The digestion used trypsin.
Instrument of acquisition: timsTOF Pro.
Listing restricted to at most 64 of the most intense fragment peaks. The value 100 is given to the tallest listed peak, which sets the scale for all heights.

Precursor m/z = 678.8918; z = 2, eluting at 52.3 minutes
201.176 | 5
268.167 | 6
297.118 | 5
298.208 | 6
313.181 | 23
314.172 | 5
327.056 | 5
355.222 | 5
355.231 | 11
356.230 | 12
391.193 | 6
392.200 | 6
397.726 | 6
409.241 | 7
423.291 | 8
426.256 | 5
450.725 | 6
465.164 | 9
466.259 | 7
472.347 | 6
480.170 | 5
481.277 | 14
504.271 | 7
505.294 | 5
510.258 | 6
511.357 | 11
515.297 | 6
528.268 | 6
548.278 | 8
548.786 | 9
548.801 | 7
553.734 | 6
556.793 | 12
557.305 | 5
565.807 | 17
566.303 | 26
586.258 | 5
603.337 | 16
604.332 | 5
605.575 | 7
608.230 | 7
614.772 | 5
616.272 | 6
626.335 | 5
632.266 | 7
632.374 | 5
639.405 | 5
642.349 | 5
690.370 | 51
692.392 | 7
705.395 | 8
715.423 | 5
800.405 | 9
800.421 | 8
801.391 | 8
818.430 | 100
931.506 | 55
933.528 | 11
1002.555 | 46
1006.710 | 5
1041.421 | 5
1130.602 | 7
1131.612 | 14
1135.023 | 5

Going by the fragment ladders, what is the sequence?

Precursor m/z 678.8918, charge 2+, neutral mass 1355.769 Da.

y ladder from the C-terminus, baseline water + proton = 19.018:
y? 391.193: +372.175 = a mass that would fit W + W
y? 504.271: +113.078 = L/I
y? 603.337: +99.066 = V
y? 690.370: +87.033 = S
y? 818.430: +128.060 = Q
y? 931.506: +113.076 = L/I
y? 1002.555: +71.049 = A
y? 1130.602: +128.047 = Q
MH+ minus the last y ion: 226.17 = a mass that would fit L/I + L/I

Result: [gap 226.17]QALQSVL[gap 372.175], incomplete where a mass is shown. L = Leu or Ile.

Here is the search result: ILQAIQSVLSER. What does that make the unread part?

Gap 226.17 -> IL (226.168)
Gap 372.175 -> SER (372.176)
The peptide's calculated mass is 1355.777 Da.

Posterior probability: 99%
Assignments: y3 (391.193); y4 (504.271); y5 (603.337); y6 (690.370); y7 (818.430); y8 (931.506); y8^2 (466.259); y9 (1002.555); y10 (1130.602); y10^2 (565.807); b3 (355.231); y7-H2O (800.421); y7-NH3 (801.391); y10-H2O^2 (556.793); y10-NH3^2 (557.305); b4-NH3 (409.241); int. LQA (313.181)